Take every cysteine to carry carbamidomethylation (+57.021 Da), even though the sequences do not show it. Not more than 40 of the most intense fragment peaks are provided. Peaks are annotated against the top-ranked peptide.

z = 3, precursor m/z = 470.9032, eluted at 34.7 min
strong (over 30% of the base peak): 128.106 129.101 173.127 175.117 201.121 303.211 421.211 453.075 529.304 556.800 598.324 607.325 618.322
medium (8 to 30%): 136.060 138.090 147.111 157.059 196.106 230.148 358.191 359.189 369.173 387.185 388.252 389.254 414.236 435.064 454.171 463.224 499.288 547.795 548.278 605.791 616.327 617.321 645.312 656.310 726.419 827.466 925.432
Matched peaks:
a2: 173.127
y1: 175.117
b2: 201.121
internal-TK: 230.148
y2: 303.211
internal-TDGI: 387.185
y7-H3PO4(2+): 414.236
y7(2+): 463.224
y9-H3PO4(2+): 499.288
y4: 529.304
y9(2+): 548.278
y10-H3PO4(2+): 556.800
y5-H3PO4: 598.324
y10(2+): 605.791
y11-H3PO4(2+): 607.325
y11(2+): 656.310
y6-H3PO4: 726.419
y7-H3PO4: 827.466
y7: 925.432
Candidates:
1. VTDGITKS[Phospho]PEKR 0.95
Mods: phosphorylation on S8
Molecular formula: C56H100N17O23P
Theoretical neutral mass: 1409.6916 Da
Explained intensity: 53%
Bonds covered: 7 of 11
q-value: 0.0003
Protein match: Microtubule-associated protein 2 (Map2, P15146)
Taxon: Rattus norvegicus
Measured neutral mass: 1409.688 Da
Residues whose order the peaks leave open: G4-I5, T6-S8, P9-E10

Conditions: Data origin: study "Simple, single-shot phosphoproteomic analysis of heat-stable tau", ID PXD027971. Organisms in this study: Macaca mulatta and Rattus norvegicus. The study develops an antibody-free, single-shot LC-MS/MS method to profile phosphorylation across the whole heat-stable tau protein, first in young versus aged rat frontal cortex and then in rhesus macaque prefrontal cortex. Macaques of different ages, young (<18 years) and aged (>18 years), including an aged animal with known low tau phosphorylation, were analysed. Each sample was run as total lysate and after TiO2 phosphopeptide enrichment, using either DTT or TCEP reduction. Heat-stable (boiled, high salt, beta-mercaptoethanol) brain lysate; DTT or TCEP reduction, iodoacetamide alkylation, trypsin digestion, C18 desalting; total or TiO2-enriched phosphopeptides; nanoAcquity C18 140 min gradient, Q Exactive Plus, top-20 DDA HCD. Enzyme: trypsin.